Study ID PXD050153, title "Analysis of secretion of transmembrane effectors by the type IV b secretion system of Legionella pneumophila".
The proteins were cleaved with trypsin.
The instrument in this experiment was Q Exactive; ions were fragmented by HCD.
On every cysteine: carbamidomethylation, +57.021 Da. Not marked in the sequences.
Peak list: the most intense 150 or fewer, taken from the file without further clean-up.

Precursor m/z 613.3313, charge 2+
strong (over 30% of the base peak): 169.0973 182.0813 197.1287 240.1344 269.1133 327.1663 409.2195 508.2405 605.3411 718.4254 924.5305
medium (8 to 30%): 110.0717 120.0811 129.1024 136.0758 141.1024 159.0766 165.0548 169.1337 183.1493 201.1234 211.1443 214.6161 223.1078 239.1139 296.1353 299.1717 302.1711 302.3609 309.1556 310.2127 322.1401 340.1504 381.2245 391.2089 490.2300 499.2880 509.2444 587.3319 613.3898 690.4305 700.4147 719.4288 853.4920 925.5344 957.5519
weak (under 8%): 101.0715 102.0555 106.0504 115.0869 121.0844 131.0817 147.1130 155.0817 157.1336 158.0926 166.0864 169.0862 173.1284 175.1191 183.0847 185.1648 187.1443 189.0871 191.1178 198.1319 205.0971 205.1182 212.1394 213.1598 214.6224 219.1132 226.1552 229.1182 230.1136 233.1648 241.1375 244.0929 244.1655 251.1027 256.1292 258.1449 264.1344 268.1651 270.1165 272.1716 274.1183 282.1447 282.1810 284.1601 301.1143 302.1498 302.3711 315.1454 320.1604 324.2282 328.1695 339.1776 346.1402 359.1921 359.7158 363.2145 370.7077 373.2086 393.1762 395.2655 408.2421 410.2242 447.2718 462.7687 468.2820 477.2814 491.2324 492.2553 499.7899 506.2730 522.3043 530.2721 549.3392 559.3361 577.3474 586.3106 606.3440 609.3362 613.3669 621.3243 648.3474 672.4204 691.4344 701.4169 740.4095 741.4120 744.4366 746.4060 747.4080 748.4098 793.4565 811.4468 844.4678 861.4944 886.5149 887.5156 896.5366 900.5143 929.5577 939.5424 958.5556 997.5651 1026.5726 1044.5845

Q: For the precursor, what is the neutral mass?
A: A neutral mass of 1224.648 Da follows from (m/z − 1.00728) × 2.

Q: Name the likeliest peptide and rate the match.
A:
1. HTGIPVIPAASY (confidence 0.99)

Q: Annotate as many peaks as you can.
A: 182.0813 is y1 +Y | 269.1133 is y2 +S | 340.1504 is y3 +A | 508.2405 is y5 +PA | 621.3243 is y6 +I | 239.1139 is b2 +HT | 296.1353 is b3 +G | 409.2195 is b4 +I | 506.2730 is b5 +P | 605.3411 is b6 +V | 718.4254 is b7 +I | 359.7158 is b7++ | 408.2421 is b8++ +P | 886.5149 is b9 +A | 957.5519 is b10 +A | 1044.5845 is b11 +S | 251.1027 is y2-H2O | 322.1401 is y3-H2O | 393.1762 is y4-H2O | 490.2300 is y5-H2O | 391.2089 is b4-H2O | 587.3319 is b6-H2O | 700.4147 is b7-H2O | 939.5424 is b10-H2O | 1026.5726 is b11-H2O | 381.2245 is a4 | 577.3474 is a6 | 690.4305 is a7 | 929.5577 is a10 | 131.0817 is int. TG-CO | 141.1024 is int. PA-CO | 159.0766 is int. TG | 169.0973 is int. PA | 169.1337 is int. PV-CO | 183.1493 is int. IP-CO | 185.1648 is int. VI-CO | 197.1287 is int. PV | 211.1443 is int. IP | 213.1598 is int. VI | 230.1136 is int. AAS | 240.1344 is int. PAA | 268.1651 is int. GIP | 282.1810 is int. IPA | 310.2127 is int. IPV | 327.1663 is int. PAAS | 549.3392 is int. PVIPAA | 110.0717 is immonium H | 136.0758 is immonium Y | 183.0847 is y1 M+1 | 198.1319 is int. PV M+1 | 241.1375 is int. PAA M+1 | 270.1165 is y2 M+1 | 328.1695 is int. PAAS M+1 | 410.2242 is b4 M+1 | 491.2324 is y5-H2O M+1 | 509.2444 is y5 M+1 | 606.3440 is b6 M+1 | 691.4344 is a7 M+1 | 701.4169 is b7-H2O M+1 | 719.4288 is b7 M+1 | 887.5156 is b9 M+1 | 958.5556 is b10 M+1